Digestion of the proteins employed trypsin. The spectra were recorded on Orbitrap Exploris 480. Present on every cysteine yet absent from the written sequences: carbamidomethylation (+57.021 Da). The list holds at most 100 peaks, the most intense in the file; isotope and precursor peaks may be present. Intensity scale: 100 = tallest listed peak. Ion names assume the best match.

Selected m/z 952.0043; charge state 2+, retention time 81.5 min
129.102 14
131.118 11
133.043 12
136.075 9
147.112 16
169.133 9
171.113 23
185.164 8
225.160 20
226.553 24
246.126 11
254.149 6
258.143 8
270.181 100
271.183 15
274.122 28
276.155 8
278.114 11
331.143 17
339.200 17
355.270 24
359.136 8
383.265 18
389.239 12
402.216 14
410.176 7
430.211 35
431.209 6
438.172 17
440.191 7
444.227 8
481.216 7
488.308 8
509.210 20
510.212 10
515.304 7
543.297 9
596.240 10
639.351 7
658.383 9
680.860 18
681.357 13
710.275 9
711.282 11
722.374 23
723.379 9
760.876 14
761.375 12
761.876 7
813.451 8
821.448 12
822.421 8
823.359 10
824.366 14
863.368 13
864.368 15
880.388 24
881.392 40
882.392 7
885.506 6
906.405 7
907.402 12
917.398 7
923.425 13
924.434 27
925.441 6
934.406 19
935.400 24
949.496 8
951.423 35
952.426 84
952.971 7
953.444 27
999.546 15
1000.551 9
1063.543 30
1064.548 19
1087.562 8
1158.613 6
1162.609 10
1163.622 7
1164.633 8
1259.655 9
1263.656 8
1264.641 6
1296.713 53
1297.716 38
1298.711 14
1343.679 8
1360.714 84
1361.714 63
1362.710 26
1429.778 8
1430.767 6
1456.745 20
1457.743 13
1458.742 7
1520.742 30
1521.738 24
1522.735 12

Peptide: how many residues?
Length: 17 residues.

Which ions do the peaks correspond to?
y1 +K (147.11) | y2 +E (276.16) | y3 +L (389.24) | y4 +V (488.31) | y6 +SM[Oxidation] (722.37) | y7 +V (821.45) | y8 +Q (949.50) | y9 +N (1063.54) | y10 +V (1162.61) | y11 +T (1263.66) | y12 +P (1360.71) | y12(2+) (680.86) | y13 +C (1520.74) | y13(2+) (760.88) | b2 +IG (171.11) | b3 +V (270.18) | b4 +I (383.27) | b5 +C (543.30) | y1-H2O (129.10) | y2-H2O (258.14) | y8-CH4SO (885.51) | y9-CH4SO (999.55) | y12-CH4SO (1296.71) | y12-NH3 (1343.68) | y13-CH4SO (1456.75) | a4 (355.27) | CPT internal (359.14) | GVIC internal (430.21) | Imm-C(cam) (133.04) | b3 M+1 (271.18) | y12(2+) M+1 (681.36) | y6 M+1 (723.38) | y13(2+) M+1 (761.38) | y13(2+) M+2 (761.88) | y9-CH4SO M+1 (1000.55) | y9 M+1 (1064.55) | y10 M+1 (1163.62) | y10 M+2 (1164.63) | y12-CH4SO M+1 (1297.72) | y12-CH4SO M+2 (1298.71) | y12 M+1 (1361.71) | y12 M+2 (1362.71) | y13-CH4SO M+1 (1457.74) | y13-CH4SO M+2 (1458.74) | y13 M+1 (1521.74) | y13 M+2 (1522.74)

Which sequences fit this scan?
IGVICPTVNQVSM[Oxidation]VLEK
Estimated confidence: 99%
Other candidates: n/a

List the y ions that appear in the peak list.
y1, y2, y3, y4, y6, y7, y8, y9, y10, y11, y12 and y13.

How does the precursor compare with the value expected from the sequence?
m/z (calc) = 952.0050; error = -0.7 ppm.

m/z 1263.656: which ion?
The ion y11 gives the peak at m/z 1263.656; it corresponds to the last 11 residues (TVNQVSMVLEK), charge 1+.

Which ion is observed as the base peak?
The m/z 270.181 peak is b3, meaning the first 3 residues (IGV), charge 1+.